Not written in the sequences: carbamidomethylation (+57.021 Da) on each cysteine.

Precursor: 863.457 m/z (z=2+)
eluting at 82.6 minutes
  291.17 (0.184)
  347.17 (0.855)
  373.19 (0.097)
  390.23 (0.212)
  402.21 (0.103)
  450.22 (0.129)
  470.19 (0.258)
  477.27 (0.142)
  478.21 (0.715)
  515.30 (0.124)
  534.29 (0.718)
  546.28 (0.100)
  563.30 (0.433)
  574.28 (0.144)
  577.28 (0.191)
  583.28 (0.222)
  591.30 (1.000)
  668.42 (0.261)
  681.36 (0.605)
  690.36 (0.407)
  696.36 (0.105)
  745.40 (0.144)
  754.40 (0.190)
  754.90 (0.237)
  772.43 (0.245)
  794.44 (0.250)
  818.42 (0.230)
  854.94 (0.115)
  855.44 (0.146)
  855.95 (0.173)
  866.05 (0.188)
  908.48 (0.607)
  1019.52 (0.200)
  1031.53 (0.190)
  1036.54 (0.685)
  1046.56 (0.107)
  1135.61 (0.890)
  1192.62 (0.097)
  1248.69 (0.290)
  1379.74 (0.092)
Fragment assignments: 291.17 y3, 390.23 y4, 477.27 y5, 534.29 y6, 681.36 y7, 794.44 y8, 908.48 y9, 1036.54 y10, 1135.61 y11, 1248.69 y12, 1379.74 y13, 754.40 y14++, 347.17 b3, 478.21 b4, 591.30 b5, 690.36 b6, 818.42 b7, 1192.62 b10, 1019.52 y10-NH3, 745.40 y14-H2O++, 574.28 b5-NH3, 450.22 a4, 563.30 a5, 854.94 prec-NH3++, 373.19 internal-QMI, 754.90 y14++ M+1, 855.44 prec-NH3++ M+1, 855.95 prec-NH3++ M+2
Putative IDs:
* FAQMIVQNLFGSVSGK (99%)
Mods: none; Elemental formula: C78H124N20O22S; Share of listed intensity explained: 83%; Cleavages seen: 12 of 15

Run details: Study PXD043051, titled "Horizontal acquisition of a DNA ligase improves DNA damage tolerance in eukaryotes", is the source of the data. Sample species: Adineta vaga. Experimental condition: material: whole animal soluble protein extract. The peptides come from proteins digested with trypsin. Acquisition instrument: timsTOF Pro.